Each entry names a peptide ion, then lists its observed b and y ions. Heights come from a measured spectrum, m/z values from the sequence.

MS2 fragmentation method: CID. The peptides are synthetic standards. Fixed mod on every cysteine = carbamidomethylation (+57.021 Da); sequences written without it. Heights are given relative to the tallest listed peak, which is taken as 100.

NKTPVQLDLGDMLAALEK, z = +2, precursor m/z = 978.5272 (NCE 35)
276.155 1 y2
344.193 12 b3
389.239 4 y3
441.246 1 b4
460.277 7 y4
474.247 1 y9 2+
505.287 1 b9 2+
531.314 6 y5
540.314 3 b5
588.302 1 y11 2+
591.312 1 b11 2+
644.398 4 y6
668.373 3 b6
708.874 2 y13 2+
713.374 1 b13 2+
758.408 2 y14 2+
775.438 23 y7
781.457 8 b7
784.411 4 b15 2+
806.934 21 y15 2+
840.953 2 b16 2+
857.458 29 y16 2+
890.465 5 y8
896.484 20 b8
905.474 5 b17 2+
921.506 13 y17 2+
947.487 33 y9
1009.568 6 b9
1060.571 29 y10
1066.589 2 b10
1175.598 30 y11
1181.616 13 b11
1288.682 21 y12
1312.657 2 b12
1416.740 15 y13
1425.741 5 b13
1496.778 5 b14
1515.809 3 y14
1567.815 6 b15
1612.861 100 y15
1680.899 5 b16
1713.909 22 y16
1809.942 2 b17

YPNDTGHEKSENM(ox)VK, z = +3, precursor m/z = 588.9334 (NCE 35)
246.181 1 y2
254.133 1 y4 2+
261.123 10 b2
318.655 1 y5 2+
362.171 1 y6 2+
375.166 3 b3
393.164 3 b7 2+
393.217 3 y3
426.218 6 y7 2+
457.686 8 b8 2+
490.193 13 b4
507.260 9 y4
521.733 14 b9 2+
559.269 5 y9 2+
565.249 4 b10 2+
629.770 8 b11 2+
636.302 4 y5
638.304 28 y11 2+
648.262 4 b6
686.792 2 b12 2+
695.817 19 y12 2+
723.334 22 y6
752.838 100 y13 2+
760.310 7 b13 2+
785.321 11 b7
801.365 80 y14 2+
809.844 11 b14 2+
851.429 6 y7
914.364 6 b8
980.472 2 y8
1042.459 1 b9
1117.531 1 y9
1129.491 1 b10
1174.552 1 y10
1275.600 1 y11

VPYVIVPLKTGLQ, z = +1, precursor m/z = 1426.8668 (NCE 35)
418.230 1 y4
459.260 4 b4
546.325 9 y5
572.344 31 b5
659.409 1 y6
671.413 30 b6
756.461 100 y7
768.465 2 b7
855.530 20 y8
881.549 7 b8
968.614 7 y9
1009.644 7 b9
1067.682 7 y10
1110.692 23 b10
1167.714 14 b11
1230.746 12 y11
1280.798 69 b12
1327.798 5 y12

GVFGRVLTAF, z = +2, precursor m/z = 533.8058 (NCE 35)
157.097 1 b2
166.086 19 y1
237.123 23 y2
259.148 2 b5 2+
304.166 3 b3
308.682 1 b6 2+
338.171 46 y3
361.187 1 b4
365.224 1 b7 2+
382.227 1 y7 2+
415.748 3 b8 2+
451.255 53 y4
451.266 53 b9 2+
455.761 68 y8 2+
505.295 4 y9 2+
517.288 5 b5
550.324 2 y5
616.357 9 b6
706.425 1 y6
729.441 100 b7
763.446 11 y7
830.488 37 b8
901.525 35 b9
910.515 15 y8
1009.583 1 y9

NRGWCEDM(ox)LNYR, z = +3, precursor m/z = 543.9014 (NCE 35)
175.119 10 y1
226.616 4 y3 2+
271.151 12 b2
283.158 4 y4 2+
328.173 9 b3
338.182 53 y2
356.676 24 y5 2+
402.166 27 b6 2+
414.189 35 y6 2+
452.225 100 y3
459.680 42 b7 2+
478.711 14 y7 2+
514.252 52 b4
533.197 60 b8 2+
558.726 46 y8 2+
565.309 74 y4
589.740 48 b9 2+
646.761 21 b10 2+
651.766 7 y9 2+
674.283 29 b5
680.276 16 y10 2+
712.345 39 y5
728.293 17 b11 2+
758.327 3 y11 2+
803.325 23 b6
827.372 34 y6
918.352 13 b7
956.414 18 y7
1065.388 4 b8
1116.445 2 y8
1178.472 1 b9

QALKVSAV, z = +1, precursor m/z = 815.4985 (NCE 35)
313.187 14 b3
375.224 1 y4
441.282 19 b4
503.319 19 y5
540.350 45 b5
616.403 19 y6
627.382 28 b6
687.440 7 y7
698.420 100 b7

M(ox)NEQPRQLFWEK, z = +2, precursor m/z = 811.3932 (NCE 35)
262.086 5 b2
276.155 23 y2
386.674 3 b6 2+
391.128 17 b3
450.703 1 b7 2+
462.235 52 y3
507.245 7 b8 2+
519.187 16 b4
552.303 18 y8 2+
580.779 11 b9 2+
609.303 63 y4
616.240 27 b5
616.333 27 y9 2+
673.819 18 b10 2+
680.854 34 y10 2+
722.387 30 y5
737.875 22 y11 2+
738.340 96 b11 2+
772.341 21 b6
850.446 6 y6
900.399 7 b7
1006.547 4 y7
1013.483 57 b8
1103.600 62 y8
1160.552 100 b9
1231.658 14 y9
1346.631 67 b10
1360.701 3 y10
1474.744 2 y11
1475.674 29 b11

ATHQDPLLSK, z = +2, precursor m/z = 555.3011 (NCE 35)
173.092 1 b2
234.145 8 y2
277.122 1 b5 2+
279.186 1 y5 2+
310.151 8 b3
336.700 1 y6 2+
347.229 8 y3
382.190 2 b7 2+
400.729 1 y7 2+
438.210 6 b4
460.313 4 y4
469.259 100 y8 2+
482.248 2 b9 2+
519.783 8 y9 2+
557.366 1 y5
650.289 1 b6
672.393 11 y6
763.373 3 b7
800.451 15 y7
876.457 9 b8
937.510 3 y8
963.489 2 b9
1038.558 1 y9

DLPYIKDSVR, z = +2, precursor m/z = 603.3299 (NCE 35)
175.119 1 y1
229.118 1 b2
274.187 1 y2
302.674 1 y5 2+
326.171 1 b3
359.216 1 y6 2+
361.219 7 y3
440.748 2 y7 2+
466.740 1 b8 2+
476.246 5 y4
489.234 100 b4
489.274 100 y8 2+
516.274 1 b9 2+
545.816 34 y9 2+
717.425 6 y6
730.413 1 b6
845.440 3 b7
880.489 3 y7
932.472 1 b8
977.541 7 y8
1031.541 1 b9
1090.625 1 y9

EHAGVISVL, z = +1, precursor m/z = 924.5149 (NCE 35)
267.109 1 b2
318.202 1 y3
338.146 2 b3
395.167 2 b4
431.286 1 y4
494.236 23 b5
530.355 1 y5
587.376 1 y6
607.320 44 b6
658.413 20 y7
694.352 18 b7
793.420 100 b8
795.472 4 y8

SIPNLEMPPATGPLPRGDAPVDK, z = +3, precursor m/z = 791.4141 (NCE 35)
262.140 4 y2
298.176 5 b3
351.177 2 y7 2+
361.208 1 y3
412.219 5 b4
429.227 3 y8 2+
458.261 6 y4
477.754 4 y9 2+
525.303 12 b5
529.298 16 y5
534.296 3 y10 2+
611.333 11 y12 2+
644.325 8 y6
654.346 14 b6
697.375 7 y14 2+
701.346 3 y7
745.902 14 y15 2+
785.386 2 b7
857.448 1 y8
859.948 100 y17 2+
882.439 5 b8
922.472 6 b18 2+
924.470 53 y18 2+
954.500 5 y9
957.991 3 b19 2+
979.492 4 b9
981.012 39 y19 2+
1006.517 5 b20 2+
1038.033 21 y20 2+
1050.529 4 b10
1067.584 3 y10
1086.560 69 y21 2+
1113.565 8 b22 2+
1151.577 2 b11
1164.637 3 y11
1208.598 4 b12
1221.659 3 y12
1305.651 1 b13
1322.706 2 y13
1393.743 1 y14
1418.735 2 b14
1490.796 1 y15